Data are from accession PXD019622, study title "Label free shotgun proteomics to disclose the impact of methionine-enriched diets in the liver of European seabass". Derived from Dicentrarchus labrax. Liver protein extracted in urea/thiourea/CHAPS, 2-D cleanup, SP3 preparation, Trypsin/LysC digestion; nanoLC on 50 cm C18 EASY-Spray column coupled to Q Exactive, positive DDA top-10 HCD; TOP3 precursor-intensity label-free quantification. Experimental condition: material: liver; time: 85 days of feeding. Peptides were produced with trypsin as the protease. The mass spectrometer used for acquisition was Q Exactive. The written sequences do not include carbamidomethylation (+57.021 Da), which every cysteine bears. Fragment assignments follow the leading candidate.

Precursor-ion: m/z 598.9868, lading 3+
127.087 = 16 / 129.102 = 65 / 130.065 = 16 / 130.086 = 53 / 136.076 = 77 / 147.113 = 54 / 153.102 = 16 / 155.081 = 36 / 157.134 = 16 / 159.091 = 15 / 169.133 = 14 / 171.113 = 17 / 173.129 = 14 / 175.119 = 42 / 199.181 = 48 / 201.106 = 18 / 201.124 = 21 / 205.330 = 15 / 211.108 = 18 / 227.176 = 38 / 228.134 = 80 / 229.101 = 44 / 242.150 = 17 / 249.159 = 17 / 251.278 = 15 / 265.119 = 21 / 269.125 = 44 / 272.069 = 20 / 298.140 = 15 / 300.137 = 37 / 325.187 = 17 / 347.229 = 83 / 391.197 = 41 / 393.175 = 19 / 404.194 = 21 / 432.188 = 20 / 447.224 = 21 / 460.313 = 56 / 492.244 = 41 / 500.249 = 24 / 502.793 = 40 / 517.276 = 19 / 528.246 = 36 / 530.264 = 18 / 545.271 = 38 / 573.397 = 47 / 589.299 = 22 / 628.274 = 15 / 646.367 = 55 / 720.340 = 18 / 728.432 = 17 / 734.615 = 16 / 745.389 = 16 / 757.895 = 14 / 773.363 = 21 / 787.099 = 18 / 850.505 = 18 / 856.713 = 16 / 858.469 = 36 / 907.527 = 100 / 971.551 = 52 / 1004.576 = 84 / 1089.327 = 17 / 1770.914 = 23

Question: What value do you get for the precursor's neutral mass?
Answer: That works out to 1793.939 Da: (m/z − 1.00728) × 3.

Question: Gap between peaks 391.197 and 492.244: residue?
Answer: The gap comes to 101.047. The residue that fits is threonine (T), residue mass 101.048.

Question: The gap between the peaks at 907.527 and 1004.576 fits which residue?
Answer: Peak-to-peak difference 97.049; matches proline (P), residue mass 97.053.

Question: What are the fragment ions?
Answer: y1 +K at 147.113; y3 +SI at 347.229; y4 +I at 460.313; y5 +L at 573.397; y7 +NY at 850.505; y8 +G at 907.527; y9 +P at 1004.576; y9++ at 502.793; b2 +VQ at 228.134; b3 +Y at 391.197; b4 +T at 492.244; b5 +P at 589.299; b6 +M at 720.340; y1-H2O at 129.102; y1-NH3 at 130.086; b2-NH3 at 211.108; b7-H2O at 773.363; int. PG-CO at 127.087; int. PG at 155.081; int. IS-CO at 173.129; int. LI-CO at 199.181; int. PM-CO at 201.106; int. IS at 201.124; int. LI at 227.176; int. PM at 229.101; int. YT at 265.119; int. PGN at 269.125; int. PMA at 300.137; int. QYT at 393.175; int. PGNY at 432.188; int. PGNYL at 545.271; imm. Y at 136.076

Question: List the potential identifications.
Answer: VQYTPMAPGNYLISIK (prob. 0.99)

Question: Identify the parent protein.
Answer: Filamin B (flnbl, A0A8C4EKW6), residues 2486 to 2501.